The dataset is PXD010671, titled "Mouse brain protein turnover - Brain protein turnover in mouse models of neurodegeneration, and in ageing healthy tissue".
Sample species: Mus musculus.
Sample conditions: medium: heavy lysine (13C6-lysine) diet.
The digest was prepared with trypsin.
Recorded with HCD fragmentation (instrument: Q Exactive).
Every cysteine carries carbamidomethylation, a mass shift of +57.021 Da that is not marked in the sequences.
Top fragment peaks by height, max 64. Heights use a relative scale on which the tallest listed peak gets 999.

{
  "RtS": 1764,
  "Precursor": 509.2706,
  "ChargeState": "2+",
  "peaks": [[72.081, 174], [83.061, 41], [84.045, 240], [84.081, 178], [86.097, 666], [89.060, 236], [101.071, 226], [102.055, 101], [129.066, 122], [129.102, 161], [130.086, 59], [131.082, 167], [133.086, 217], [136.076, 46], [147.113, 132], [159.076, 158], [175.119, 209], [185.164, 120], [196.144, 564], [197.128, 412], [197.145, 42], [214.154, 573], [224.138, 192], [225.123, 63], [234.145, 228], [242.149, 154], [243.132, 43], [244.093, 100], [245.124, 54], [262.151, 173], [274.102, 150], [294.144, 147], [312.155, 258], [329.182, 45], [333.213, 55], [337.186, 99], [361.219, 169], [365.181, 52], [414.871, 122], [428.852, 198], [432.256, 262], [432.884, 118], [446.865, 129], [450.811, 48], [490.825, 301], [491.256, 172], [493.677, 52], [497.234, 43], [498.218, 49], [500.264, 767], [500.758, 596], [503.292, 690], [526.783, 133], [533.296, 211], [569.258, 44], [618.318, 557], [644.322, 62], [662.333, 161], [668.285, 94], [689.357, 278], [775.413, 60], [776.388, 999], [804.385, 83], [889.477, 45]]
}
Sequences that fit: {"QLSADAAVSR": "secure, 99%"}
Molecular formula: C41H72N14O16 | Monoisotopic mass: 1016.5251 Da | Share of listed intensity explained: 61% | Bonds covered: 9 of 9 | Protein: Protein phosphatase 1 regulatory subunit 29 (Elfn2, Q68FM6) | Location: 620-629 | Taxon: Mus musculus
Explained peaks: 72.081 is Imm-V | 84.045 is Imm-Q-NH3 | 86.097 is Imm-L/I | 101.071 is a1 | 131.082 is internal SA-CO | 159.076 is internal SA | 175.119 is y1 | 214.154 is a2 | 224.138 is b2-H2O | 225.123 is b2-NH3 | 242.149 is b2 | 245.124 is y2-NH3 | 262.151 is y2 | 274.102 is internal SAD | 312.155 is b3-NH3 | 329.182 is b3 | 361.219 is y3 | 432.256 is y4 | 497.234 is b5-H2O | 498.218 is b5-NH3 | 500.264 is parent-H2O(2+) | 500.758 is parent-NH3(2+) | 503.292 is y5 | 569.258 is b6-NH3 | 618.318 is y6 | 689.357 is y7 | 776.388 is y8 | 889.477 is y9
Probably mixed in: QDLEAEVSK [z=2] - 147.113 is y1 | 234.145 is y2 | 244.093 is b2 | 333.213 is y3 | 533.296 is y5 | 662.333 is y6 | 775.413 is y7